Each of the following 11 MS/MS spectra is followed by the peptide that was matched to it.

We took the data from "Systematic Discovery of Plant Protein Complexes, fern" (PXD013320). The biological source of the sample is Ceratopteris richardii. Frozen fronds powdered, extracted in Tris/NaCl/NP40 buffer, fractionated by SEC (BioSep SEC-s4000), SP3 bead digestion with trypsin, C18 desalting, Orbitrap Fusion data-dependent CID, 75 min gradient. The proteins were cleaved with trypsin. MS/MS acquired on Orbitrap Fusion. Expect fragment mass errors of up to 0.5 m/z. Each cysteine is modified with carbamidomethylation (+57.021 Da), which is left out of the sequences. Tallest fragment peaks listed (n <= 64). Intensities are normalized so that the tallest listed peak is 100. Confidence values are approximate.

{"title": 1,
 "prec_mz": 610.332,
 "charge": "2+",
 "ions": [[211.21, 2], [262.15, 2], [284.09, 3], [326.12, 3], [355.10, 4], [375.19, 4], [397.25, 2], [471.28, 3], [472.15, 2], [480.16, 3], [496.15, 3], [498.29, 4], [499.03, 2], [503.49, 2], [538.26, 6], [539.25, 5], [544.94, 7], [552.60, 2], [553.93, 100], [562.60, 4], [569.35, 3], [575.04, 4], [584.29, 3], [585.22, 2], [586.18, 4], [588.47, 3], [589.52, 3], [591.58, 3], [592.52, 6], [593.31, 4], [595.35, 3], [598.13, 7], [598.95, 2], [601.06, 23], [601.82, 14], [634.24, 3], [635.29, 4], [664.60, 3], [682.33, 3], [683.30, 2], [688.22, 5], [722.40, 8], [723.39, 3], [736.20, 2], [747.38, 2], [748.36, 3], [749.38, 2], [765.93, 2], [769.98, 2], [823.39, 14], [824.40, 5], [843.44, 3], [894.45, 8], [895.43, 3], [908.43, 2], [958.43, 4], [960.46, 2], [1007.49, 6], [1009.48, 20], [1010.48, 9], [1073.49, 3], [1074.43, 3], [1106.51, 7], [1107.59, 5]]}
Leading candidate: LPDATLAYLDK [confident]
Taxon: Ceratopteris richardii
Ions assigned: y2 at 262.15, y3 at 375.19, y4 at 538.26, y6 at 722.40, y7 at 823.39, y8 at 894.45, y9 at 1009.48, y10 at 1106.51, y10(2+) at 553.93, b2 at 211.21, b3 at 326.12, b4 at 397.25, b5 at 498.29, b7 at 682.33, b9 at 958.43, b10 at 1073.49, b5-H2O at 480.16, p-H2O(2+) at 601.06, y6 isotope at 723.39, y7 isotope at 824.40, y8 isotope at 895.43, y9 isotope at 1010.48, y10 isotope at 1107.59

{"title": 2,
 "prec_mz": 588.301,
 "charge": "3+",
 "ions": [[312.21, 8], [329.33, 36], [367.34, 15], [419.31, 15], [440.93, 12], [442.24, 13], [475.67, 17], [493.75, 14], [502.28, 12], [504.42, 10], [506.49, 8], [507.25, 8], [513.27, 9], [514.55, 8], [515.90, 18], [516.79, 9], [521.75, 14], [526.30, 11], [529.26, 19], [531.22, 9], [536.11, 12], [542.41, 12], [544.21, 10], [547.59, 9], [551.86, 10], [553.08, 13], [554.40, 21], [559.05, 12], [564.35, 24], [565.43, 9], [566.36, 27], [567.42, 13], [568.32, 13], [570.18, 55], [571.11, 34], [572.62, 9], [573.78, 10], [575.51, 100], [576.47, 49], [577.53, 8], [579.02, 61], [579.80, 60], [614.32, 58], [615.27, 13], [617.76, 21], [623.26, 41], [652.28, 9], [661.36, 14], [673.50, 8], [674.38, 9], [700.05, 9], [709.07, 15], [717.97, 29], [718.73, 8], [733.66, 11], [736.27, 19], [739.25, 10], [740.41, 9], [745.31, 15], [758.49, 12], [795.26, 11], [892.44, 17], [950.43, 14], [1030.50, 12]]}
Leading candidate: KEWGIPGDFFGSLPGR [confident]
Taxon: Ceratopteris richardii
Ions assigned: y3 at 329.33, y5 at 529.26, y8(2+) at 440.93, y11(2+) at 575.51, b5 at 614.32, b9 at 1030.50, b9(2+) at 515.90, b11(2+) at 617.76, b12(2+) at 661.36, b13(2+) at 717.97, b9-H2O(2+) at 506.49, y4 or b8(2+) at 442.24, b5 isotope at 615.27

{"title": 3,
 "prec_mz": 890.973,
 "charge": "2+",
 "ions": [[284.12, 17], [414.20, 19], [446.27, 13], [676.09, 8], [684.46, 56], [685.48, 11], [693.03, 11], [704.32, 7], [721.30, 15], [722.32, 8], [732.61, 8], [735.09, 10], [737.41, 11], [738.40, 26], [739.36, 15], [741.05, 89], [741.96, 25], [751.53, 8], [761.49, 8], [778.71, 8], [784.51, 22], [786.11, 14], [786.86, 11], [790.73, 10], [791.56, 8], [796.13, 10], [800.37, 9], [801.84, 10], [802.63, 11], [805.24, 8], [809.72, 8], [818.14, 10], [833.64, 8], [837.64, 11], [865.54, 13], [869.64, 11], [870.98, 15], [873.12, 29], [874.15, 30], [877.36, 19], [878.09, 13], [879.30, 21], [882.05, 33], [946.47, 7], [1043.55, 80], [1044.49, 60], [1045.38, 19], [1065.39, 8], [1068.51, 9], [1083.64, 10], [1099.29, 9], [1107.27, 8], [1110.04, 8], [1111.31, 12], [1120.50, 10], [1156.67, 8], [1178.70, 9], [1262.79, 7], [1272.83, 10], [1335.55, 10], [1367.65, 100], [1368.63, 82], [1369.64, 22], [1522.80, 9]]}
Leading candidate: WNLPNLPNGTEVWIK [confident]
Taxon: Ceratopteris richardii
Ions assigned: y3 at 446.27, y8 at 946.47, y9 at 1043.55, y10 at 1156.67, y12 at 1367.65, y12(2+) at 684.46, y13(2+) at 741.05, b3 at 414.20, b6 at 738.40, b12 at 1335.55, b2-NH3 at 284.12, b6-NH3 at 721.30, p-H2O(2+) at 882.05, b6-NH3 isotope at 722.32, b6 isotope at 739.36, y9 isotope at 1044.49, y12 isotope at 1368.63

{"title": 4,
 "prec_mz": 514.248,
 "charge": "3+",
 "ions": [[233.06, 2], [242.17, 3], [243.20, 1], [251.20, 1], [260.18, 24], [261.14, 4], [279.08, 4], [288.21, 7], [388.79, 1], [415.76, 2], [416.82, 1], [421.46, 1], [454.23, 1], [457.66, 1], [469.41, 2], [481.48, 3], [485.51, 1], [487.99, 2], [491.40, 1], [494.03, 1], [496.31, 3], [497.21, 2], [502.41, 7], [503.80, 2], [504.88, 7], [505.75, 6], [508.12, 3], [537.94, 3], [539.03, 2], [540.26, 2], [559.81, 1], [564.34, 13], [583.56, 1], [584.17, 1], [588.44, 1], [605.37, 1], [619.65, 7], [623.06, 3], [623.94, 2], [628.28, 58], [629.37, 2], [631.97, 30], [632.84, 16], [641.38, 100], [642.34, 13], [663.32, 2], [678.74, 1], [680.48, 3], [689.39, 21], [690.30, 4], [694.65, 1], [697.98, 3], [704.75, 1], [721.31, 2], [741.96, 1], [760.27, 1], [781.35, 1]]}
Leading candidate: YDSTHGVYKDDIK [confident]
Taxon: Ceratopteris richardii
Ions assigned: y2 at 260.18, y9(2+) at 537.94, y11(2+) at 631.97, b2 at 279.08, b11(2+) at 641.38, b12(2+) at 697.98, y2-H2O at 242.17

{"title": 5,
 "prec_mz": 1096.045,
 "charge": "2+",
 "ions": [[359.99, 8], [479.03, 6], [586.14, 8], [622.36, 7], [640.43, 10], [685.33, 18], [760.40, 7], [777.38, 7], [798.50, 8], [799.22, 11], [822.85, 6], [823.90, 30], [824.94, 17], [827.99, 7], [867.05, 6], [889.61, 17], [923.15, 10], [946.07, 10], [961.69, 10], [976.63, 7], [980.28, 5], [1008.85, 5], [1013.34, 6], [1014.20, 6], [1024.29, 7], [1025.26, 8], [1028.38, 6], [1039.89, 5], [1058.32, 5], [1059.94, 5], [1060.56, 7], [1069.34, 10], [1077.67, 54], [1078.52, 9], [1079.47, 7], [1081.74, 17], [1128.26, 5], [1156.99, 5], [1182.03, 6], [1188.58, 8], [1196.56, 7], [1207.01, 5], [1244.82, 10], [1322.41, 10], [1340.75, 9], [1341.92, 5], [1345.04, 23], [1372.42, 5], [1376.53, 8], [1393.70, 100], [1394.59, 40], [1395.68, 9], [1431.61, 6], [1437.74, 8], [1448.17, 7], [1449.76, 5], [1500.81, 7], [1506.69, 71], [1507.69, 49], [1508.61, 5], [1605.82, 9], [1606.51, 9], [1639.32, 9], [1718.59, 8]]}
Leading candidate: DEDLLVLPTDAALFDDPGFK [fairly confident]
Taxon: Ceratopteris richardii
Ions assigned: y13 at 1393.70, y14 at 1506.69, y15 at 1605.82, b3 at 359.99, b5 at 586.14, b6 at 685.33, b7 at 798.50, y13-NH3 at 1376.53, y13 isotope at 1394.59, y14 isotope at 1507.69

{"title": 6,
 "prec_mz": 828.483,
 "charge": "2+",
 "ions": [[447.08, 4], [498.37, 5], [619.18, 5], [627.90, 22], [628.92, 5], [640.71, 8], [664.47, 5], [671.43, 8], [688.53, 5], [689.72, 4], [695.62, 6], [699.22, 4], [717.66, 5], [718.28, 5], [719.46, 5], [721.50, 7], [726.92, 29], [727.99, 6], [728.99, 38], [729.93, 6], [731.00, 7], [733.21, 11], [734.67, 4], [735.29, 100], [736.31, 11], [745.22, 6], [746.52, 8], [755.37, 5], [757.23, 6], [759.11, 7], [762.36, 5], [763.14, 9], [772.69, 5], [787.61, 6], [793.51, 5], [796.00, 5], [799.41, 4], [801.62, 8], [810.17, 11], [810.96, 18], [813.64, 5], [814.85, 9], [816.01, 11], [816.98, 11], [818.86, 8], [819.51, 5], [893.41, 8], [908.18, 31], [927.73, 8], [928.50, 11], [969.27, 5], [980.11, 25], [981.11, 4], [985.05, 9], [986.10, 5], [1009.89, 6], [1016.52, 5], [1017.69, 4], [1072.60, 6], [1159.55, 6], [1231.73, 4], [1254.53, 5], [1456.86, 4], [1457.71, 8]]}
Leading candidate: AKPETIQTVIEVVTK [fairly confident]
Ions assigned: y6 at 688.53, y7 at 787.61, y9 at 1016.52, y13 at 1456.86, y13(2+) at 728.99, p-H2O(2+) at 819.51

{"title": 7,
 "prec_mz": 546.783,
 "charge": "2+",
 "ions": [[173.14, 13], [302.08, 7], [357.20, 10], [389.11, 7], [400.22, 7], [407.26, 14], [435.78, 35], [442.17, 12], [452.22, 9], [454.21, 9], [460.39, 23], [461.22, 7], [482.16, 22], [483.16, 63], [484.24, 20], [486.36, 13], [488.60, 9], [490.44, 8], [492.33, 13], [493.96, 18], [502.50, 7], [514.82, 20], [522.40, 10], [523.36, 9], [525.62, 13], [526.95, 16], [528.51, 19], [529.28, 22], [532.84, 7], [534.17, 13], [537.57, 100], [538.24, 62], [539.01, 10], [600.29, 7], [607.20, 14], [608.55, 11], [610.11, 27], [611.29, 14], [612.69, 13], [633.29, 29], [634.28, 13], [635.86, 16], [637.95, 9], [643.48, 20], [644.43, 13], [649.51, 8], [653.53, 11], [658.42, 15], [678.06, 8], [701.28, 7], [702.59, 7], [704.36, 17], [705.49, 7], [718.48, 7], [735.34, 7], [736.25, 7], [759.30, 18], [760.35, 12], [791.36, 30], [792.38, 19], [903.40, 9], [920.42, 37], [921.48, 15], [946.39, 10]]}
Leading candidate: TAESAFEPLK [confident]
Taxon: Ceratopteris richardii
Ions assigned: y3 at 357.20, y4 at 486.36, y5 at 633.29, y6 at 704.36, y7 at 791.36, y8 at 920.42, b2 at 173.14, b3 at 302.08, b4 at 389.11, b6 at 607.20, b7 at 736.25, b9 at 946.39, y8-NH3 at 903.40, b5-H2O at 442.17, p-H2O(2+) at 537.57, y5 isotope at 634.28, y6 isotope at 705.49, y7 isotope at 792.38, y8 isotope at 921.48

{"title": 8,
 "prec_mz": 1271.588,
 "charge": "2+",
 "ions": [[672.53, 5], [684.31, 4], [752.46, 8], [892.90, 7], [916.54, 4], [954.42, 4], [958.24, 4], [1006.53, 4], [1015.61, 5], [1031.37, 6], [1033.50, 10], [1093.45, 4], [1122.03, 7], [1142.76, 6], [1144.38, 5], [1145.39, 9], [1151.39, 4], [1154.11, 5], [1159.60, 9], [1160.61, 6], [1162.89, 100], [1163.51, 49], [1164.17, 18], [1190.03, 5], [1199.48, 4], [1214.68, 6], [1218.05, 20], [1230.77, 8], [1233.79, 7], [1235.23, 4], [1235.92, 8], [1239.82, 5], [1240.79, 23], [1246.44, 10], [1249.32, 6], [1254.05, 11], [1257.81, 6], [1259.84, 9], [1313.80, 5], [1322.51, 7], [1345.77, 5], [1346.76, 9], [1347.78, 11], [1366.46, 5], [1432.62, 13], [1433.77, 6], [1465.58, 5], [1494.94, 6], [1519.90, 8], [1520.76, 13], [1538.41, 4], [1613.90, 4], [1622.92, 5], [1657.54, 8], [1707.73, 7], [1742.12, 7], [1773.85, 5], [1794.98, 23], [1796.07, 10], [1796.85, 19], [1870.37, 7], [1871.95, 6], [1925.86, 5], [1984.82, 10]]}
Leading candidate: AM[+15.9949]PSTDESSTSSSVQTEELLADLK [fairly confident]
Taxon: Ceratopteris richardii
Ions assigned: y6 at 672.53, y10 at 1159.60, y12 at 1345.77, y13 at 1432.62, y14 at 1519.90, y17 at 1794.98, y22(2+) at 1162.89, y10-NH3 at 1142.76, y11-H2O at 1240.79, y10 isotope at 1160.61, y13 isotope at 1433.77, y17 isotope at 1796.07

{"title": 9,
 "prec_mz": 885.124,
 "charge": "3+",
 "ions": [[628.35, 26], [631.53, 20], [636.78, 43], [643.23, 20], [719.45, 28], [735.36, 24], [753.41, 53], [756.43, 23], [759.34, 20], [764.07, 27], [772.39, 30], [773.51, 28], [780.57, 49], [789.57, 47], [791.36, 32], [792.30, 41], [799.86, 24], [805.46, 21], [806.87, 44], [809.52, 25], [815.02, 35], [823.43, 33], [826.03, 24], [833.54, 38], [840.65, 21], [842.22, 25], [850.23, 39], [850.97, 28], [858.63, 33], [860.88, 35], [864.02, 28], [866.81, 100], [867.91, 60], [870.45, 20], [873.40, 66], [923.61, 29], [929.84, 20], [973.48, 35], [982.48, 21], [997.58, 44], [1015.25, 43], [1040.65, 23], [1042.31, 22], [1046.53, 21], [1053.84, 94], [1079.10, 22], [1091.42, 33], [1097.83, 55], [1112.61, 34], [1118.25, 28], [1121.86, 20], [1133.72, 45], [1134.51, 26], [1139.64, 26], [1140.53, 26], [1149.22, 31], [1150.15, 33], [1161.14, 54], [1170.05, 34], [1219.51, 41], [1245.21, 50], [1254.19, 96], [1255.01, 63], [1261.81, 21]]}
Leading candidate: GSIVDPLNNVRPIELNNFLSQDAQ [fairly confident]
Taxon: Ceratopteris richardii
Ions assigned: y16(2+) at 929.84, y19(2+) at 1091.42, y20(2+) at 1149.22, b14(2+) at 753.41, b15(2+) at 809.52, b16(2+) at 866.81, b17(2+) at 923.61, b19(2+) at 1053.84, b21(2+) at 1161.14, b23(2+) at 1254.19, y6-H2O at 643.23

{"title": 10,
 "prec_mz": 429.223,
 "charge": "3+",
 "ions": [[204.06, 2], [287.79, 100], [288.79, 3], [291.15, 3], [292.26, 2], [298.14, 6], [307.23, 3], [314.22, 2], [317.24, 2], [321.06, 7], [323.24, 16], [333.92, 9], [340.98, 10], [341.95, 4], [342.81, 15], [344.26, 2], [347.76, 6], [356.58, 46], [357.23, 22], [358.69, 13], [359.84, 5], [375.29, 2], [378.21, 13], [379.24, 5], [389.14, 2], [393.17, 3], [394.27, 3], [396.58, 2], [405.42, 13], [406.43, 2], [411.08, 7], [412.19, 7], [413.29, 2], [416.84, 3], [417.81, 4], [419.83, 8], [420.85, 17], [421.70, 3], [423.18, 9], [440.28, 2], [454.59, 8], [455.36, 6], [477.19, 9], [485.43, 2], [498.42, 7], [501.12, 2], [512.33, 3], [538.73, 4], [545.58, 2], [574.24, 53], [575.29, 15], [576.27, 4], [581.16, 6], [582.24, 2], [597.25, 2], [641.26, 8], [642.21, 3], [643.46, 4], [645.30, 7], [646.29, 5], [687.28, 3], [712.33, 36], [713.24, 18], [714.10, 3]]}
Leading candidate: GGHFLEAPVSGSK [confident]
Taxon: Ceratopteris richardii
Ions assigned: y3 at 291.15, y4 at 378.21, y5 at 477.19, y6 at 574.24, y6(2+) at 287.79, y7 at 645.30, y7(2+) at 323.24, b6 at 641.26, b7 at 712.33, b7(2+) at 356.58, b8(2+) at 405.42, p-H2O(3+) at 423.18, y4 isotope at 379.24, y6 isotope at 575.29, b6 isotope at 642.21, b7 isotope at 713.24

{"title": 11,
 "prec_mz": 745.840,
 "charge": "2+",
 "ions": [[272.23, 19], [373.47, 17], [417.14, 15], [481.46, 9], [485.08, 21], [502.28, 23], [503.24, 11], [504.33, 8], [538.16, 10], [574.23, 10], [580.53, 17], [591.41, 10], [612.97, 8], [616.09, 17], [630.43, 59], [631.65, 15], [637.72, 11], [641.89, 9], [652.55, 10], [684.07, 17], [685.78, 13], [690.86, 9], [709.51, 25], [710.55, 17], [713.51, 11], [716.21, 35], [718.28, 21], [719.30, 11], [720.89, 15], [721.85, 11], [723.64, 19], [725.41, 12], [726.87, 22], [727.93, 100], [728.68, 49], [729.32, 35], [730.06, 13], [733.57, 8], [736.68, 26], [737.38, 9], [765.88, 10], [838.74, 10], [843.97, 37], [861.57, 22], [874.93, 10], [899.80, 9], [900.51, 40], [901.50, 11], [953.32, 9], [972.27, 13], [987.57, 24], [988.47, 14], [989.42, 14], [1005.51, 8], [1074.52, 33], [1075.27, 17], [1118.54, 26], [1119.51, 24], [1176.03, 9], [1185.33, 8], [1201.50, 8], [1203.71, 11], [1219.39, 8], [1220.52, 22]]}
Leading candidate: DTAESSGNVQETPR [confident]
Taxon: Ceratopteris richardii
Ions assigned: y2 at 272.23, y4 at 502.28, y5 at 630.43, y6 at 729.32, y8 at 900.51, y9 at 987.57, y10 at 1074.52, y11 at 1203.71, b4 at 417.14, b6 at 591.41, b10 at 989.42, b11 at 1118.54, b12-H2O at 1201.50, y8 isotope at 901.50, y9 isotope at 988.47